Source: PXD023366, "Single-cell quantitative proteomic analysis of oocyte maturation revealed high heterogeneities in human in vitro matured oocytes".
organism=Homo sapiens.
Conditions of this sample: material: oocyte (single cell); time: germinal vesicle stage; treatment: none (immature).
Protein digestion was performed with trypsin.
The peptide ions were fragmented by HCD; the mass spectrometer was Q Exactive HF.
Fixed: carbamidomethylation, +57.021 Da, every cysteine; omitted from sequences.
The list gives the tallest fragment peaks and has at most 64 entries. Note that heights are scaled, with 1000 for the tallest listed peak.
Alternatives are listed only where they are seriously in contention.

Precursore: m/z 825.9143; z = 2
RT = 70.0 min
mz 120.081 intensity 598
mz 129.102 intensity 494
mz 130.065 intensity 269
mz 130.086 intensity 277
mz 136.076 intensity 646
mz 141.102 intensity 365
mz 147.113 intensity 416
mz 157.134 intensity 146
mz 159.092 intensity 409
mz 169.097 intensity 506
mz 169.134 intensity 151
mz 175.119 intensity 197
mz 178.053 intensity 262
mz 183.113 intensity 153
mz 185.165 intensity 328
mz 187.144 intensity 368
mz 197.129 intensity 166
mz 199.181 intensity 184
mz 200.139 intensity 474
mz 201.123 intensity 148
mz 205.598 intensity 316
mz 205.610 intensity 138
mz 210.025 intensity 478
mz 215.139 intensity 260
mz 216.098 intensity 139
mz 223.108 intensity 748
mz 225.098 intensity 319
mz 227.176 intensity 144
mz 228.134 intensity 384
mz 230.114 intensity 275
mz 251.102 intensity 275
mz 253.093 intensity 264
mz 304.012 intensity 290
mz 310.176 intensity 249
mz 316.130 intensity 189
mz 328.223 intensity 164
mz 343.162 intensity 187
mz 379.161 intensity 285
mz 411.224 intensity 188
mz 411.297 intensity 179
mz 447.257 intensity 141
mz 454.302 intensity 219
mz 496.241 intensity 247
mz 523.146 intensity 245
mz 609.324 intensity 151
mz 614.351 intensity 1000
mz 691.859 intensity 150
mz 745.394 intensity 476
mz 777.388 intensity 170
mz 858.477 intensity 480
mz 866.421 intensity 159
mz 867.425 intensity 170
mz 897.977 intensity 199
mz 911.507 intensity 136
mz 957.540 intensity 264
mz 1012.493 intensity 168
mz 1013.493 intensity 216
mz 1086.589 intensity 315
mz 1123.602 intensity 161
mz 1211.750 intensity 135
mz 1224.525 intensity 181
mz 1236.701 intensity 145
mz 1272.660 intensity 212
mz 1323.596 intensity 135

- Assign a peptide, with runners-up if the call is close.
  SYQWEVIMPALEGK (99%)

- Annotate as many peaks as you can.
  614.351 (y6), 223.108 (a2), 136.076 (imm Y), 129.102 (y1-H2O), 858.477 (y8), 745.394 (y7), 147.113 (y1), 159.092 (imm W), 1086.589 (y10), 379.161 (b3), 130.086 (y1-NH3), 251.102 (b2), 957.540 (y9), 1272.660 (y11), 411.224 (PALE internal), 691.859 (y12-H2O++)

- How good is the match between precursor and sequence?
  The theoretical value, m/z 825.9134, yields a relative error of +1.0 ppm.

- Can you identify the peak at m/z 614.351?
  m/z 614.351, ion y6, the last 6 residues (PALEGK), charge 1+.

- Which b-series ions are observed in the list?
  b2 and b3.